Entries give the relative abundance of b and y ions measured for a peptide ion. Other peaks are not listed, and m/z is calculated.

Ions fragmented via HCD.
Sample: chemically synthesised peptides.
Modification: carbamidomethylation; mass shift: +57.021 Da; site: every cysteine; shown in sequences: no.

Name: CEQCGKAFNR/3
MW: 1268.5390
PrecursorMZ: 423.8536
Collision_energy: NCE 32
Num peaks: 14
175.119 52 y1
289.162 16 y2
290.081 9 b2
318.185 6 y5++
346.696 17 y6++
418.139 6 b3
426.711 38 y7++
436.230 47 y3
490.740 10 y8++
507.267 100 y4
555.261 17 y9++
635.362 8 y5
692.384 30 y6
852.414 20 y7

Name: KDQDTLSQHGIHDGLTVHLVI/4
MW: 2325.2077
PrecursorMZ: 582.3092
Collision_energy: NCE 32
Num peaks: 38
132.102 50 y1
231.170 55 y2
244.129 13 b2
294.635 4 b5++
344.254 3 y3
372.188 6 b3
394.693 4 b7++
454.225 13 b12+++
481.313 11 y4
487.215 27 b4
492.567 26 b13+++
511.574 43 b14+++
527.252 8 b9++
542.630 4 y15+++
549.269 14 b15+++
552.314 3 y10++
555.762 20 b10++
582.952 53 b16+++
588.262 30 b5
612.304 17 b11++
615.974 17 b17+++
637.367 6 y12++
661.661 100 b18+++
680.834 11 b12++
681.429 6 y6
699.355 16 b19+++
701.346 15 b6
705.896 8 y13++
732.378 3 b20+++
733.378 7 y20+++
738.347 12 b13++
766.858 14 b14++
788.378 7 b7
813.442 10 y15++
823.400 16 b15++
873.924 41 b16++
916.437 9 b8
923.458 67 b17++

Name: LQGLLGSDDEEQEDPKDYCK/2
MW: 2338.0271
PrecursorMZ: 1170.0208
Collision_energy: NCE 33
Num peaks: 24
147.113 1 y1
242.150 20 b2
299.171 45 b3
307.143 14 y2
412.255 17 b4
470.207 13 y3
525.340 3 b5
585.234 13 y4
713.329 4 y5
784.420 2 b8
810.381 100 y6
907.855 2 y15++
925.408 8 y7
964.397 4 y16++
1049.449 5 y18++
1054.451 5 y8
1182.510 4 y9
1311.552 3 y10
1440.595 4 y11
1529.660 3 b14
1555.622 4 y12
1670.649 3 y13
1757.681 2 y14
1814.702 9 y15

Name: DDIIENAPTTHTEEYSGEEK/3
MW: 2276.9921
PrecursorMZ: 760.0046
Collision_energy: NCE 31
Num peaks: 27
147.113 19 y1
231.061 44 b2
276.155 23 y2
344.145 84 b3
405.198 2 y3
457.229 10 b4
462.219 14 y4
549.251 17 y5
586.272 4 b5
604.757 12 y10++
655.281 14 y11++
705.805 6 y12++
712.315 19 y6
754.331 100 y13++
771.352 5 b7
789.850 29 y14++
841.357 11 y7
846.871 24 y15++
911.392 42 y16++
967.934 31 y17++
970.400 12 y8
1024.476 4 y18++
1071.448 27 y9
1208.507 21 y10
1309.554 13 y11
1410.602 6 y12
1507.655 28 y13

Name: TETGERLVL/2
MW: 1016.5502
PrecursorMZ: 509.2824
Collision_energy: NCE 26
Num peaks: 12
132.102 18 y1
231.098 49 b2
231.170 7 y2
332.145 6 b3
394.201 5 b7++
443.735 10 b8++
500.355 3 y4
629.398 3 y5
686.420 22 y6
787.467 100 y7
886.463 14 b8
916.510 5 y8

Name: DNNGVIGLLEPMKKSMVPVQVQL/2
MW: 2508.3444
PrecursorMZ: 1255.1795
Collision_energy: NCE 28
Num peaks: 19
260.160 7 y2
401.142 13 b4
487.287 9 y4
500.210 23 b5
613.294 9 b6
683.409 100 y6
782.477 7 y7
783.400 17 b8
896.484 12 b9
949.036 17 y17++
1005.578 13 y18++
1012.039 8 b19++
1025.526 13 b10
1076.069 20 b20++
1125.603 35 b21++
1140.645 9 y21++
1189.632 29 b22++
1197.666 23 y22++
1484.833 15 y13

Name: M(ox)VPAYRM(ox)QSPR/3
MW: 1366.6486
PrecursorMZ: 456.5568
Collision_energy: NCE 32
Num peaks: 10
175.119 12 y1
247.111 10 b2
272.172 4 y2
359.204 2 y3
477.235 5 y7++
487.262 4 y4
512.753 12 y8++
561.280 100 y9++
610.814 5 y10++
634.298 2 y5

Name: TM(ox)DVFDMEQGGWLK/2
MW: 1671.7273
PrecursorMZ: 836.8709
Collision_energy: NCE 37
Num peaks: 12
147.113 37 y1
249.090 65 b2
260.197 28 y2
364.117 100 b3
446.276 8 y3
503.298 9 y4
560.319 39 y5
688.378 9 y6
817.420 8 y7
948.461 32 y8
1063.488 23 y9
1210.556 27 y10

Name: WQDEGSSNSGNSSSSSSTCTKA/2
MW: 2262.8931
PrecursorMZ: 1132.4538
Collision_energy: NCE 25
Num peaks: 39
218.150 49 y2
315.145 100 b2
319.198 38 y3
430.172 50 b3
479.228 77 y4
559.215 52 b4
580.276 63 y5
616.236 14 b5
667.308 68 y6
703.268 16 b6
754.340 79 y7
790.300 16 b7
841.372 81 y8
853.350 11 y18++
904.343 25 b8
917.871 7 y19++
928.404 86 y9
975.385 23 y20++
991.375 19 b9
1015.436 70 y10
1039.414 23 y21++
1048.397 12 b10
1102.468 85 y11
1162.440 14 b11
1216.511 31 y12
1249.472 9 b12
1273.532 76 y13
1336.504 10 b13
1360.564 62 y14
1423.536 9 b14
1474.607 44 y15
1510.568 8 b15
1561.640 59 y16
1597.600 6 b16
1648.672 22 y17
1684.632 5 b17
1705.693 57 y18
1834.736 22 y19
1949.762 42 y20

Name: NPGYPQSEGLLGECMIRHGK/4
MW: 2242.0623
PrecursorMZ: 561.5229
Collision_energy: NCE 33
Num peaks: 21
147.113 25 y1
204.131 19 y5+++
204.134 19 y2
212.103 18 b2
269.124 8 b3
301.155 11 y7+++
341.193 6 y3
400.871 5 y10+++
432.188 31 b4
451.228 21 y7++
497.294 17 y4
515.750 7 y8++
544.260 100 y9++
600.802 84 y10++
685.855 65 y12++
750.377 13 y13++
793.893 24 y14++
901.449 16 y7
930.395 19 b9
1030.492 6 y8
1087.514 23 y9

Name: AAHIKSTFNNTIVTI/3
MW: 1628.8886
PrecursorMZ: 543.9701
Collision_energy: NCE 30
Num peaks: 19
132.102 58 y1
143.081 3 b2
233.150 100 y2
280.140 22 b3
332.218 3 y3
393.224 15 b4
485.759 3 b9++
521.319 2 b5
542.780 14 b10++
593.304 68 b11++
649.846 20 b12++
699.380 5 b13++
709.399 3 b7
749.904 2 b14++
856.468 4 b8
970.510 3 b9
1084.553 4 b10
1185.601 6 b11
1298.685 2 b12

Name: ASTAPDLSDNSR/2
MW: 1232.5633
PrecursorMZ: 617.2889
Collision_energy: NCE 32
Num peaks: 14
159.076 13 b2
175.119 10 y1
260.124 13 b3
331.161 4 b4
376.194 9 y3
452.212 61 y8++
487.731 7 y9++
491.221 6 y4
578.253 18 y5
691.337 24 y6
806.364 14 y7
903.417 100 y8
974.454 9 y9
1075.501 4 y10